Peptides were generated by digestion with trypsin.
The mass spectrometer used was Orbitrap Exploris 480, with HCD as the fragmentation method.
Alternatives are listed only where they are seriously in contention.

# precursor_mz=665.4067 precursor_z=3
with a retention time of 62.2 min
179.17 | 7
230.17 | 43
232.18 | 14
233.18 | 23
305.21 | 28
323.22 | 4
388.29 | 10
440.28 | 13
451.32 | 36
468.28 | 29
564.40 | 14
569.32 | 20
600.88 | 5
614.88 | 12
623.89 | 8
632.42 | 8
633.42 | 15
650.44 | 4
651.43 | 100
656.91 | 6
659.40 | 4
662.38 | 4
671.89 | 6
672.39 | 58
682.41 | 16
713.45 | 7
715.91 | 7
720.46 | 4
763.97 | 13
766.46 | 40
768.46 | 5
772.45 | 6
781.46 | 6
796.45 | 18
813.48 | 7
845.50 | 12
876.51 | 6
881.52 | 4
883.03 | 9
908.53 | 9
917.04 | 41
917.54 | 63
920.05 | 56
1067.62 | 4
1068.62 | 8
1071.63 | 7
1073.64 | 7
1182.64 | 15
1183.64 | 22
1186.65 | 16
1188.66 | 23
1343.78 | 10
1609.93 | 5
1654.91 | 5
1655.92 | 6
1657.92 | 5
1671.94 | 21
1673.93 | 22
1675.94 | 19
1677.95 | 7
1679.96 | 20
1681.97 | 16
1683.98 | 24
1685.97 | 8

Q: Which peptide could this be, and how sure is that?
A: [TMTpro]-YTLNK[TMTpro]N[Deamidated]SLK[TMTpro] (99%)

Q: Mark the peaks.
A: [(305.21, "whole tag"), (440.28, "a1"), (451.32, "y1"), (468.28, "b1"), (564.40, "y2"), (569.32, "b2"), (614.88, "b5^2"), (633.42, "y3-H2O"), (651.43, "y3"), (656.91, "y6^2"), (659.40, "precursor-H2O^3"), (662.38, "internal-NK[TMTpro]N[Deamidated]"), (672.39, "b6^2"), (682.41, "b3"), (713.45, "y7^2"), (715.91, "b7^2"), (763.97, "y8^2"), (766.46, "y4"), (768.46, "a4"), (772.45, "b8^2"), (796.45, "b4"), (1343.78, "b6")]

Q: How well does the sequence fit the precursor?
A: A theoretical m/z of 665.4083 puts the error at -2.4 ppm.

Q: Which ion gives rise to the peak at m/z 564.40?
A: At m/z 564.40: y2, corresponding to the last 2 residues (LK), charge 1+.